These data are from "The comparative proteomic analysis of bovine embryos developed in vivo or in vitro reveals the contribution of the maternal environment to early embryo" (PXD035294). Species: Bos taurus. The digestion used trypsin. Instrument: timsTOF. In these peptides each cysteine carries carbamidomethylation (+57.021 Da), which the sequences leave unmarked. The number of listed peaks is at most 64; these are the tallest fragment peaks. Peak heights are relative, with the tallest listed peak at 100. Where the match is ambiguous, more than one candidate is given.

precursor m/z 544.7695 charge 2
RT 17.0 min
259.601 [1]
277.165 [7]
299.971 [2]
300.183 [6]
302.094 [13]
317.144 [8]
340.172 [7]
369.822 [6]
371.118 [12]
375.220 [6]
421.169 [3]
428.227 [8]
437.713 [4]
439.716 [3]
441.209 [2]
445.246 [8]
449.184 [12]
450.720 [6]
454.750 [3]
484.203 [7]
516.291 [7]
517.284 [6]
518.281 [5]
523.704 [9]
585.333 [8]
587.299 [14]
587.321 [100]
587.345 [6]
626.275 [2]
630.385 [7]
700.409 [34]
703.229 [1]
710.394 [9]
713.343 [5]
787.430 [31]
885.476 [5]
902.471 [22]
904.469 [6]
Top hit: DADSIAAAQAR - 0.99
Formula: C43H73N15O18 | Calculated monoisotopic mass: 1087.5258 Da | Mass error: -1.2 ppm | Explained intensity: 61% | Cleavages seen: 6 of 10 | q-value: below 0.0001
Ions assigned: {"y4": 445.246, "y5": 516.291, "y6": 587.321, "y7": 700.409, "y8": 787.430, "y9": 902.471, "b3": 302.094, "y4-NH3": 428.227, "b4-H2O": 371.118, "b5-H2O": 484.203, "b7-H2O": 626.275}